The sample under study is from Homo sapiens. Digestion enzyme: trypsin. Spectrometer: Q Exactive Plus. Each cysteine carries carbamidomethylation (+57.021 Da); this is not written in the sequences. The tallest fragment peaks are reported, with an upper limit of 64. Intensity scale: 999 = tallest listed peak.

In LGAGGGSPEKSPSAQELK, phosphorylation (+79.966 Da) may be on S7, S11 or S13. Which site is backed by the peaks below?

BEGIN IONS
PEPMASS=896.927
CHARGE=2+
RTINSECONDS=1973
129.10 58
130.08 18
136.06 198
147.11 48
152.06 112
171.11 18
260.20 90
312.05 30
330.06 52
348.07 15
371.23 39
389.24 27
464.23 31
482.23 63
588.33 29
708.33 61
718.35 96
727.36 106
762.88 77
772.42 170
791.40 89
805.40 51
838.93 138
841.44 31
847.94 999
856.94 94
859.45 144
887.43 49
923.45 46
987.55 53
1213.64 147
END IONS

The answer is S7, corresponding to LGAGGGS[Phospho]PEKSPSAQELK. For y8 at 859.45, y9 at 987.55 and y11 at 1213.64, S7 gives a match and placement on S11 gives none. The evidence from y7 at 772.42, y8 at 859.45 and y11 at 1213.64 fits S7 and not S13.

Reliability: secure
Assignments: {"y1-H2O": 129.10, "y1-NH3": 130.08, "y1": 147.11, "b2": 171.11, "y2": 260.20, "y3-H2O": 371.23, "y3": 389.24, "b7-H3PO4": 482.23, "y5": 588.33, "b9-H3PO4": 708.33, "b16-H3PO4++": 718.35, "y15-H3PO4++": 727.36, "y16-H3PO4++": 762.88, "y7": 772.42, "y17-H3PO4++": 791.40, "y8-H2O": 841.44, "p-H3PO4++": 847.94, "y8": 859.45, "b11-H3PO4": 923.45, "y9": 987.55, "y11": 1213.64}